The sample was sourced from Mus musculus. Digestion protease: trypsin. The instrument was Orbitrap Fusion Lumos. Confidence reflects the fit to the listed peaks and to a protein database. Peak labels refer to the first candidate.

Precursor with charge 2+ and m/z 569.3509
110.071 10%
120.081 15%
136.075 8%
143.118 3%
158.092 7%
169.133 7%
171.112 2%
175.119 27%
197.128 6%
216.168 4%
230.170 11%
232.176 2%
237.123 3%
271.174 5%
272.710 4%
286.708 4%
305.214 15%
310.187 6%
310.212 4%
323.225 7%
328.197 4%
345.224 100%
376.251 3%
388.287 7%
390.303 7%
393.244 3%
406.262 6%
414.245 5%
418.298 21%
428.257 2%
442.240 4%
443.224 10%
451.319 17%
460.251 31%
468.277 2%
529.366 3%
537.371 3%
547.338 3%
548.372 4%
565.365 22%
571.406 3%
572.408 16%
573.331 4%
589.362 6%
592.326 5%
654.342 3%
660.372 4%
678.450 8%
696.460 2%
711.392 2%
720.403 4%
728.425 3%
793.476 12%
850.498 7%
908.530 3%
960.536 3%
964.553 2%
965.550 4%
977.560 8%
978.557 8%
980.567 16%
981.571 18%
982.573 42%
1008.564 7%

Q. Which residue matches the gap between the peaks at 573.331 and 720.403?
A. Gap of 147.072 observed, consistent with residue mass 147.068 for phenylalanine (F).

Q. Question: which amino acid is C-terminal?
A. It is arginine (R).

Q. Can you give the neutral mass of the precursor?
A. Subtract 1.00728 from the m/z and multiply the result by 2: 1136.687 Da.

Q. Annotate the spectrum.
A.
120.081 imm(F)
143.118 internal GL-CO
158.092 y1-NH3
171.112 internal GL
175.119 y1
271.174 y2-NH3
305.214 intact tag
328.197 y3-NH3
345.224 y3
390.303 a1
418.298 b1
442.240 y4-H2O
443.224 y4-NH3
460.251 y4
537.371 a2
565.365 b2
573.331 y5
678.450 b3
720.403 y6
793.476 b4
850.498 b5

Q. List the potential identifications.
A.
- (+304.21)-LFIN(+0.98)GLR | 0.99

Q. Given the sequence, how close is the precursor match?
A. Against the calculated m/z of 569.3512, the error is -0.5 ppm.

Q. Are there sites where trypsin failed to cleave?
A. Missed cleavages: none.

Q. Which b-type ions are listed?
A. b1, b2, b3, b4 and b5.